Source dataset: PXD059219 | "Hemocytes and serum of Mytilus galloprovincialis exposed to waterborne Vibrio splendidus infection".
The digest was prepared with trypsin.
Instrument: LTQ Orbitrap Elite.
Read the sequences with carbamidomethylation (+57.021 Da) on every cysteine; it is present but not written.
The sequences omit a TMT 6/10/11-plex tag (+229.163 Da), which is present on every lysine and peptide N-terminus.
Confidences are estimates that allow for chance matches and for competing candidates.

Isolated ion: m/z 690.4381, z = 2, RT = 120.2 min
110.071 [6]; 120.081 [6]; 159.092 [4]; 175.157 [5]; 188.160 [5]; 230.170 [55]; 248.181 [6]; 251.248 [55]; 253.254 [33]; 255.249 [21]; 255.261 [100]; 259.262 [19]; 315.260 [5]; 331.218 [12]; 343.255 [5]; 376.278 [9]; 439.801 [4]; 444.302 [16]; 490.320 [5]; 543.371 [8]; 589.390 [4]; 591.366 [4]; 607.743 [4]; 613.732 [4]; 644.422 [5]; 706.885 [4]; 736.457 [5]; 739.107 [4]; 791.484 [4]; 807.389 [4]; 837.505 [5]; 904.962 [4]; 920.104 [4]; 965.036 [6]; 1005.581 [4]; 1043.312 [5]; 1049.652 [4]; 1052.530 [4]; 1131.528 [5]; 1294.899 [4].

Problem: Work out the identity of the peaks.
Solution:
120.081: Imm-F
230.170: tag ion
331.218: b(1)
376.278: y(1)
444.302: b(2)
490.320: y(2)
543.371: b(3)
589.390: y(3)
644.422: b(4)
736.457: y(4)
791.484: b(5)
837.505: y(5)
1049.652: y(7)

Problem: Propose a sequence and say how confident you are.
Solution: TLVTFVNK (99%)

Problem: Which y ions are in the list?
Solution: y1, y2, y3, y4, y5 and y7.

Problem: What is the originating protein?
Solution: Parvin (MGAL_10B016136, A0A8B6E2B2), residues 257 to 264.

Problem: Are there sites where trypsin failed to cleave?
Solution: The peptide contains none.